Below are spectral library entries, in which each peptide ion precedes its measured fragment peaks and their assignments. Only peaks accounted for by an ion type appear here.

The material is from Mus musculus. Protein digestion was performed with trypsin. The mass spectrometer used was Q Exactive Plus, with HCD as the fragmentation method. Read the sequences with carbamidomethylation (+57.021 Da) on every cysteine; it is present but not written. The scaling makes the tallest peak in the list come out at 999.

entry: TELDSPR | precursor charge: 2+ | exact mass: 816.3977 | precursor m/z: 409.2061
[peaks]
60.045 : 131 "imm. S"
70.066 : 526 "imm. P"
74.061 : 229 "a1"
84.045 : 208 "imm. E-H2O"
86.097 : 999 "imm. L/I"
102.055 : 130 "imm. E"
175.119 : 358 "y1"
203.102 : 433 "a2"
231.097 : 226 "b2"
359.203 : 250 "y3"
474.228 : 122 "y4"
587.313 : 378 "y5"
Match confidence: 0.95